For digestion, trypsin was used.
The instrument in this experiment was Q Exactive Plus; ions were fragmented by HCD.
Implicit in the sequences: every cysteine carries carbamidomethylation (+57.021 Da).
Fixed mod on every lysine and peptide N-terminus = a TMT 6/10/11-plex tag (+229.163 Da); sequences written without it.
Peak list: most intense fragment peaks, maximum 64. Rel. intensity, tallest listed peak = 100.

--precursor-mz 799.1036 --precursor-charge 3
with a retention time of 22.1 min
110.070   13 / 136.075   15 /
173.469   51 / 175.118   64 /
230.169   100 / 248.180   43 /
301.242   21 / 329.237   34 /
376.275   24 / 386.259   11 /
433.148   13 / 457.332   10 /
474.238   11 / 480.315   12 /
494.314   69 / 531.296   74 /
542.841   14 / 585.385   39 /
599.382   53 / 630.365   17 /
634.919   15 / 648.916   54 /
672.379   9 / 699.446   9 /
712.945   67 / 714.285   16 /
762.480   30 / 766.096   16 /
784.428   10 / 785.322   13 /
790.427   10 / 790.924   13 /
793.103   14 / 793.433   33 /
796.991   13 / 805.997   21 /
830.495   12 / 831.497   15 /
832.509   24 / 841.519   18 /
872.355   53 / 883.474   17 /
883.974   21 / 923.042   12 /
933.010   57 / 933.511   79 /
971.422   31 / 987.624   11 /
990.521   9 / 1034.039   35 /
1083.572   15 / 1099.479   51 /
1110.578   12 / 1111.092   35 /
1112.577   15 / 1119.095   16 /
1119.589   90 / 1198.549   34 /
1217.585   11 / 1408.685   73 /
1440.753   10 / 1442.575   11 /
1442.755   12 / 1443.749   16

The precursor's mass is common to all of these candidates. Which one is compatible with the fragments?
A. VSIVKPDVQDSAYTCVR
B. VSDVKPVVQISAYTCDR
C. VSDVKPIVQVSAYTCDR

Option: C; peptide: VSDVKPIVQVSAYTCDR. Matched b and y ions by option: 11 for A, 20 for B and 26 for C.

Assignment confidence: 99%
Peak identities: 136.075 (immonium Y), 175.118 (y1), 230.169 (intact tag), 301.242 (a1), 329.237 (b1), 433.148 (y3-NH3), 457.332 (internal-VK), 494.314 (b5²⁺), 531.296 (b3), 542.841 (b6²⁺), 599.382 (b7²⁺), 630.365 (b4), 648.916 (b8²⁺), 712.945 (b9²⁺), 714.285 (y5), 762.480 (b10²⁺), 785.322 (y6), 793.103 (prec-H2O³⁺), 793.433 (prec-NH3³⁺), 796.991 (b11-H2O²⁺), 805.997 (b11²⁺), 832.509 (b12-H2O²⁺), 841.519 (b12²⁺), 872.355 (y7), 883.474 (y13²⁺), 883.974 (y13²⁺+i), 923.042 (b13²⁺), 933.010 (y14²⁺), 933.511 (y14²⁺+i), 971.422 (y8), 987.624 (b5), 990.521 (y15²⁺), 1034.039 (y16²⁺), 1099.479 (y9), 1111.092 (b16²⁺), 1198.549 (y10), 1408.685 (y12)